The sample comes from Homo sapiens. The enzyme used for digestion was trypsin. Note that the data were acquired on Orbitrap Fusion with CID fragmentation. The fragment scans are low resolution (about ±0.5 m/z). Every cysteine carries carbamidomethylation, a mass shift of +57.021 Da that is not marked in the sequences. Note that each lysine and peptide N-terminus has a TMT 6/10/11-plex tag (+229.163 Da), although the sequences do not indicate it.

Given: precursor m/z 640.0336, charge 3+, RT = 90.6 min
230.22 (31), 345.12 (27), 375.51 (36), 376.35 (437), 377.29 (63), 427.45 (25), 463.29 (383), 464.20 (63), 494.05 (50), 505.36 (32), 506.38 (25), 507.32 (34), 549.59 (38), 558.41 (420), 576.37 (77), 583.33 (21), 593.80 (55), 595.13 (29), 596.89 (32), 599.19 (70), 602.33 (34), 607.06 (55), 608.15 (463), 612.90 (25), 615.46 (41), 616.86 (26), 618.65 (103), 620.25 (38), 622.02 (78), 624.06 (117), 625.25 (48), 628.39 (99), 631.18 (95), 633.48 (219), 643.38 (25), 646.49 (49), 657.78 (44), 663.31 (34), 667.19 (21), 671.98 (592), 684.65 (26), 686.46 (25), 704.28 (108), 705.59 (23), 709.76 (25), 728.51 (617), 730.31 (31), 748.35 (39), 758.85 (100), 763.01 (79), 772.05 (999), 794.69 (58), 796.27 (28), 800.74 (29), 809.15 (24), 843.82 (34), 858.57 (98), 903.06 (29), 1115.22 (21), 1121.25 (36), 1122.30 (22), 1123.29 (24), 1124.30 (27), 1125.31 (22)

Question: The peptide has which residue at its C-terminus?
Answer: Residue: lysine (K).

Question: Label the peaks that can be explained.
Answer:
y_1 +K: 376.35
y_2 +S: 463.29
y_3 +L: 576.37
y_4 +G: 633.48
y_5 +A: 704.28
b_3 +LMQ: 602.33
b_4 +Q: 730.31
b_5 +Q: 858.57
b_7++ +QE: 558.41
b_8++ +V: 608.15
b_9++ +A: 643.38
b_10++ +G: 671.98
b_11++ +L: 728.51
b_12++ +S: 772.05
y_4-H2O: 615.46
y_5-H2O: 686.46
y_1 M+1: 377.29
y_2 M+1: 464.20

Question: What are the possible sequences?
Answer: LMQQQQEVAGLSK, very high, 99%

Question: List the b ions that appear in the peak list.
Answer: b3, b4, b5, b7, b8, b9, b10, b11 and b12.

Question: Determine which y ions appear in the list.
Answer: y1, y2, y3, y4 and y5.

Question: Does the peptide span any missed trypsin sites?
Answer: It has none.

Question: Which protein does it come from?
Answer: Transcription intermediary factor 1-alpha (TRIM24, O15164), residues 342 to 354.